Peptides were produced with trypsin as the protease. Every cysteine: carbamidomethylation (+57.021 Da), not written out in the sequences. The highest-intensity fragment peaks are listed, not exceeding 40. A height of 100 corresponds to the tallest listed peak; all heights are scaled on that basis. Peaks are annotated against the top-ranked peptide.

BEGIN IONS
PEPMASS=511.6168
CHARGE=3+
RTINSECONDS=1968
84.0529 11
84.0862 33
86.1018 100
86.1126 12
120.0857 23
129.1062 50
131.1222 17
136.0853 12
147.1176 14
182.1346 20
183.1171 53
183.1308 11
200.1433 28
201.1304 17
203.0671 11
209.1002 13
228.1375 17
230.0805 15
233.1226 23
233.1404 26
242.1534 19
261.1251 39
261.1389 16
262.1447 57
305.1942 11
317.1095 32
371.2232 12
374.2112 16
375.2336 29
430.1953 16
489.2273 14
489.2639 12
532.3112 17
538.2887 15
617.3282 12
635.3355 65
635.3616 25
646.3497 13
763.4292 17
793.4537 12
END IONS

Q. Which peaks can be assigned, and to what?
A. 147.1176 is y1+ +K; 262.1447 is y2+ +D; 375.2336 is y3+ +I; 538.2887 is y4+ +Y; 635.3355 is y5+ +P; 763.4292 is y6+ +K; 646.3497 is y11++; 242.1534 is b2+ +IQ; 129.1062 is y1-H2O+; 261.1389 is y4-NH3++; 617.3282 is y5-H2O+; 489.2639 is b9-H2O++; 317.1095 is internal-SDN; 374.2112 is internal-PYI; 430.1953 is internal-QVSD

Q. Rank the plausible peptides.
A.
#1 IQVSDNLKPYIDK [0.98]

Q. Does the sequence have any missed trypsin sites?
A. No, none.